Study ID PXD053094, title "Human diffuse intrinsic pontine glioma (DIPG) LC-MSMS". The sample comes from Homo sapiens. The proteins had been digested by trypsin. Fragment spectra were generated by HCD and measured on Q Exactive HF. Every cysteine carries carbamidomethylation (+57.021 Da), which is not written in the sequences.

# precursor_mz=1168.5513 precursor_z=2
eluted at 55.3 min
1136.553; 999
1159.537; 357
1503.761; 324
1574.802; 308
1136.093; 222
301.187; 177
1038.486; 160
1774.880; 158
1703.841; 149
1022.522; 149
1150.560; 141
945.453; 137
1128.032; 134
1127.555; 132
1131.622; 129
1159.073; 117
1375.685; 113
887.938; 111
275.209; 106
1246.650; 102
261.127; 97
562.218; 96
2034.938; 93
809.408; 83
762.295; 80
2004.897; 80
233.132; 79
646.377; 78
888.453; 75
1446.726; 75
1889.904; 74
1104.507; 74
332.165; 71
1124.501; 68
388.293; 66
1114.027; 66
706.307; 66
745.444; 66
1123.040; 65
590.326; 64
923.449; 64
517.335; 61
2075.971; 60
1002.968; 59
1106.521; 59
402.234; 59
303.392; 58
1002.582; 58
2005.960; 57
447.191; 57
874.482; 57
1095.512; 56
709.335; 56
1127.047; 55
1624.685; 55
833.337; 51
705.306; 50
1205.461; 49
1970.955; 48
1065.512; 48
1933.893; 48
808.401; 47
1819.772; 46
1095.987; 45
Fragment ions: 275.21 (y2) | 388.29 (y3) | 517.34 (y4) | 646.38 (y5) | 745.44 (y6) | 874.48 (y7) | 1002.58 (y8) | 1131.62 (y9) | 1246.65 (y10) | 1375.69 (y11) | 1446.73 (y12) | 1503.76 (y13) | 1574.80 (y14) | 1703.84 (y15) | 1774.88 (y16) | 887.94 (y16++) | 1889.90 (y17) | 945.45 (y17++) | 2004.90 (y18) | 1002.97 (y18++) | 2075.97 (y19) | 1038.49 (y19++) | 261.13 (b2) | 332.17 (b3) | 447.19 (b4) | 562.22 (b5) | 762.30 (b7) | 833.34 (b8) | 1205.46 (b12) | 1819.77 (b17) | 1095.51 (b20++) | 233.13 (a2) | 1136.55 (precursor-CH4SO++) | 1159.54 (precursor-H2O++)
Peptide call: M[Oxidation]LADDAEAGAEDEKEVEELKK
Match probability: 99%
Formula: C96H158N24O41S
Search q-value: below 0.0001
Organism: Homo sapiens
Measured neutral mass: 2335.088 Da